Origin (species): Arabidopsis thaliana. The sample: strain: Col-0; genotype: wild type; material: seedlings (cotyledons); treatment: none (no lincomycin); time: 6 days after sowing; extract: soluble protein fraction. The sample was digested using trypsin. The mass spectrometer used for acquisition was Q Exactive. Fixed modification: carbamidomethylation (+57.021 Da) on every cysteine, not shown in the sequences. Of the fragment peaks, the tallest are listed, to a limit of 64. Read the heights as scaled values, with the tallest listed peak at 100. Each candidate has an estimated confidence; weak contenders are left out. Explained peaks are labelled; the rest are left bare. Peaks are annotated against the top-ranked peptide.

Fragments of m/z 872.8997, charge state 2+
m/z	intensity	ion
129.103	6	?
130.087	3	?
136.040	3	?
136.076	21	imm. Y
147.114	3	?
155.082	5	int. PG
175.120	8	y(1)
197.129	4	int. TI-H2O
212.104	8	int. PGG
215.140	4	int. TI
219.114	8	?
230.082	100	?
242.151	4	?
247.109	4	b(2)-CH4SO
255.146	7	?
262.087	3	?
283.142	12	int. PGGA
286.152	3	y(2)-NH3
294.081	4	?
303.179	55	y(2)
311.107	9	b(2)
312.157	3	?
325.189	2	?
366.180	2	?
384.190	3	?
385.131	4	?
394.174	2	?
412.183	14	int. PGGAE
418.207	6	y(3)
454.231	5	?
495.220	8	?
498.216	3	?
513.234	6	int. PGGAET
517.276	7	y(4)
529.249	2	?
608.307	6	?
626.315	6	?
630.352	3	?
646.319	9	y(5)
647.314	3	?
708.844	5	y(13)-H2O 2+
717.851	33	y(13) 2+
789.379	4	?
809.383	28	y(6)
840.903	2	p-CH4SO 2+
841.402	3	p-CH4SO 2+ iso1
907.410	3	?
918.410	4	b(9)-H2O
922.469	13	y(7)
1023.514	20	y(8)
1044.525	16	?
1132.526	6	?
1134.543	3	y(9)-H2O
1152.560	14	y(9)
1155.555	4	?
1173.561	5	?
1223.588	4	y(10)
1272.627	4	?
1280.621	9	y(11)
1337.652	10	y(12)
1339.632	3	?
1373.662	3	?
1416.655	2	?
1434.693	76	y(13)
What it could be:
1. YM[Oxidation]PGGAETIYEVDQR (high, 99%)
Mods: oxidation on M2
Molecular formula: C75H113N19O27S
Calculated mass: 1743.7774 Da
Error: +4.3 ppm
Observed mass: 1743.785 Da